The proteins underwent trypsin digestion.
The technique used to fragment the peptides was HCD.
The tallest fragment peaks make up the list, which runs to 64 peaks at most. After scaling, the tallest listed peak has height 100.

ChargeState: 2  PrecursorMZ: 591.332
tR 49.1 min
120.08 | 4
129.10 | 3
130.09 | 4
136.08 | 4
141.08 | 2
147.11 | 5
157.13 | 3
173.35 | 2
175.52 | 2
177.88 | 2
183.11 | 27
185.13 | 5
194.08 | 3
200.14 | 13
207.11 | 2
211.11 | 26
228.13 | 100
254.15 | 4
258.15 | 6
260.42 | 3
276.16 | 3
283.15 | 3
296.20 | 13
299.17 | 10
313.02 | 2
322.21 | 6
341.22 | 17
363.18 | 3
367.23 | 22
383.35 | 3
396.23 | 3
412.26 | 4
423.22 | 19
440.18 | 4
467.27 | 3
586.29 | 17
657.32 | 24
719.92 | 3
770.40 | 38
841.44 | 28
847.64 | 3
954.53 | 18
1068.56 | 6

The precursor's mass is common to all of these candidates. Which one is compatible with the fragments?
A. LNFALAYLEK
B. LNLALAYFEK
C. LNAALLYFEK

B, peptide LNLALAYFEK.

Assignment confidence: confident
Matched peaks:
m/z 228.13: b(2)+
m/z 770.40: y(6)+
m/z 841.44: y(7)+
m/z 211.11: b(2)-NH3+
m/z 657.32: y(5)+
m/z 423.22: y(3)+
m/z 954.53: y(8)+
m/z 586.29: y(4)+
m/z 341.22: b(3)+
m/z 200.14: a(2)+
m/z 299.17: int(NLA)
m/z 258.15: y(2)-H2O+
m/z 1068.56: y(9)+
m/z 147.11: y(1)+
m/z 185.13: int(LA)
m/z 440.18: int(YFE)
m/z 136.08: Imm-Y
m/z 412.26: b(4)+
m/z 120.08: Imm-F
m/z 130.09: y(1)-NH3+
m/z 276.16: y(2)+
m/z 129.10: y(1)-H2O+
m/z 157.13: int(LA-CO)